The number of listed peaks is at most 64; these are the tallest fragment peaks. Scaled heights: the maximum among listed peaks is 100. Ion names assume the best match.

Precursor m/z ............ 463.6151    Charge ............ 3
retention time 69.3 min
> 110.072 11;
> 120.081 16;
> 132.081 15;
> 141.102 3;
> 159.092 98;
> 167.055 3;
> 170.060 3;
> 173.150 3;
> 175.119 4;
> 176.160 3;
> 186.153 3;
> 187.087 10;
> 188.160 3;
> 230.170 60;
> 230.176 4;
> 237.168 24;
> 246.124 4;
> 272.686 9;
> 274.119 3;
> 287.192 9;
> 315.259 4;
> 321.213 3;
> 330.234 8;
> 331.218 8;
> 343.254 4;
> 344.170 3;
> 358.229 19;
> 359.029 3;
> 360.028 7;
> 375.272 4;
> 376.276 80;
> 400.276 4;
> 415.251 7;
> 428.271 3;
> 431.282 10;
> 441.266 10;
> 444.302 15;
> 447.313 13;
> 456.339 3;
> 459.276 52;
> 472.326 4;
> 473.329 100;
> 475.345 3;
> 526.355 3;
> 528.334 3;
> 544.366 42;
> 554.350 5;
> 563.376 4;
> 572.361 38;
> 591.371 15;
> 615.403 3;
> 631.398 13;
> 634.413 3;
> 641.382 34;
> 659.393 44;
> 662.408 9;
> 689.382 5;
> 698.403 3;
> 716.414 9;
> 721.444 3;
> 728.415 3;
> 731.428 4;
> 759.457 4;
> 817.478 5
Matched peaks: 376.276 -> y1 | 473.329 -> y2 | 237.168 -> y2++ | 544.366 -> y3 | 272.686 -> y3++ | 817.478 -> y5 | 287.192 -> b1 | 358.229 -> b2 | 459.276 -> b3 | 572.361 -> b4 | 659.393 -> b5 | 526.355 -> y3-H2O | 441.266 -> b3-H2O | 554.350 -> b4-H2O | 641.382 -> b5-H2O | 330.234 -> a2 | 431.282 -> a3 | 631.398 -> a5 | 246.124 -> internal SW-CO | 274.119 -> internal SW | 159.092 -> W immonium | 230.170 -> whole tag
Best candidate: (+229.16)-GATLSWAPK(+229.16)
Confidence: 99%
Runners-up: none found
Calculated monoisotopic mass: 1387.8229 Da
Backbone bonds with an ion: 8 of 8
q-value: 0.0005
Protein: Rho GTPase-activating protein 27 (ARHGAP27, Q6ZUM4)
Residues: 563-571
Taxon: Homo sapiens
Order not shown by the fragments: none

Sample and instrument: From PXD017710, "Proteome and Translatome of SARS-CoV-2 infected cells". Biological source: Homo sapiens. Sample details: run type: fraction series; material: cells; fraction: 7. The proteins underwent trypsin digestion. Fragmentation was carried out by HCD, with Q Exactive HF as the instrument.